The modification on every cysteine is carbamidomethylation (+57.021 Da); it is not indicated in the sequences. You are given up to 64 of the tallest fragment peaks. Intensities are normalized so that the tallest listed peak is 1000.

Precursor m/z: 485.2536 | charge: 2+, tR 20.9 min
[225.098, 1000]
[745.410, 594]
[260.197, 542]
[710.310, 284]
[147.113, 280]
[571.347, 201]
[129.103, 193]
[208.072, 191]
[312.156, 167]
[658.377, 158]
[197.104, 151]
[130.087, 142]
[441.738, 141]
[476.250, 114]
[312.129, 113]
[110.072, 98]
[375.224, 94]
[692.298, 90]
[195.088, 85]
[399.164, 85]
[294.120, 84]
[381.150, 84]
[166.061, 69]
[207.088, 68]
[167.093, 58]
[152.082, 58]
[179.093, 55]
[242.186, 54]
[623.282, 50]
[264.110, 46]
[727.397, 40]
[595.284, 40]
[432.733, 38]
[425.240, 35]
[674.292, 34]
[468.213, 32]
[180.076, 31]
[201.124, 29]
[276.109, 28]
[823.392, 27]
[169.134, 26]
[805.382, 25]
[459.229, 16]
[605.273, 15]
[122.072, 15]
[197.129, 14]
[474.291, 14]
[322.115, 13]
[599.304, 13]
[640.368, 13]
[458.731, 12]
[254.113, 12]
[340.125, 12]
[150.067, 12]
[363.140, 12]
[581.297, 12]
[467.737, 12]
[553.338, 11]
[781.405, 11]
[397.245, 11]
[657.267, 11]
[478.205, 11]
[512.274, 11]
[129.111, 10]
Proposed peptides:
- SHSSPVDLK (secure)
Mods: none
Molecular formula: C41H68N12O15
Error: -0.1 ppm
Protein match: Ligand-dependent corepressor (LCOR, Q96JN0)
Location: 246-254
Observed mass: 968.493 Da
Order not fixed by the main ion series: none
Labelled peaks: {"225.098": "b2", "745.410": "y7", "260.197": "y2", "710.310": "b7", "147.113": "y1", "571.347": "y5", "129.103": "y1-H2O", "312.156": "int. PVD", "658.377": "y6", "197.104": "a2", "130.087": "y1-NH3", "441.738": "y8++", "476.250": "parent-H2O++", "312.129": "b3", "110.072": "Imm-H", "375.224": "y3", "692.298": "b7-H2O", "399.164": "b4", "294.120": "b3-H2O", "381.150": "b4-H2O", "207.088": "b2-H2O", "242.186": "y2-H2O", "727.397": "y7-H2O", "595.284": "b6", "432.733": "y8-H2O++", "425.240": "int. PVDL", "823.392": "b8", "169.134": "int. PV-CO", "805.382": "b8-H2O", "197.129": "int. PV", "474.291": "y4", "640.368": "y6-H2O", "553.338": "y5-H2O", "478.205": "b5-H2O"}

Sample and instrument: The sample comes from Homo sapiens. Fragmentation method: HCD.